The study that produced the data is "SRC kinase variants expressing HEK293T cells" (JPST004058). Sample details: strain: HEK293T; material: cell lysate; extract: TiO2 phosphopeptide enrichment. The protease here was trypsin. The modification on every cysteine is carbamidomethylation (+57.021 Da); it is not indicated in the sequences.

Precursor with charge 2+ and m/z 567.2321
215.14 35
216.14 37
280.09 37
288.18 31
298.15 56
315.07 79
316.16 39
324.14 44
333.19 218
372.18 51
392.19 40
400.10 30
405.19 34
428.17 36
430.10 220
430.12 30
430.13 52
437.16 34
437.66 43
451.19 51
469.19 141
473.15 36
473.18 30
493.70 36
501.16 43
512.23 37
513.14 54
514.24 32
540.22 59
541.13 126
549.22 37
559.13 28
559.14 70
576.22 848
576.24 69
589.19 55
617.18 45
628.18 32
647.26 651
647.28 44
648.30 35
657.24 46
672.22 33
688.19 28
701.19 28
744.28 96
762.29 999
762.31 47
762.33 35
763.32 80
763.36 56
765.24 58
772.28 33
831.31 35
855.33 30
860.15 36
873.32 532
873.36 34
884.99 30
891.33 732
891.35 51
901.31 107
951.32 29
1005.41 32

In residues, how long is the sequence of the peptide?
Its length is 8 residues.

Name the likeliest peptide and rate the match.
ELEDAY[+79.9663]WK
Estimated probability: 99%

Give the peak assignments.
m/z 762.29: y5
m/z 576.22: y3
m/z 891.33: y6
m/z 647.26: y4
m/z 873.32: y6-H2O
m/z 430.10: internal DAY[+79.9663]
m/z 333.19: y2
m/z 469.19: b4-H2O
m/z 744.28: y5-H2O
m/z 559.14: internal EDAY[+79.9663]
m/z 540.22: b5-H2O
m/z 372.18: b3
m/z 437.66: y6-NH3^2+
m/z 501.16: internal AY[+79.9663]W
m/z 316.16: y2-NH3
m/z 493.70: y7-H2O^2+
m/z 215.14: a2
m/z 437.16: y6-H2O^2+
m/z 430.12: internal Y[+79.9663]W

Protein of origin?
Coiled-coil domain-containing protein 124 (CCDC124, Q96CT7), residues 33 to 40.

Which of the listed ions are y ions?
y2, y3, y4, y5 and y6.

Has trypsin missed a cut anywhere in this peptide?
No, none.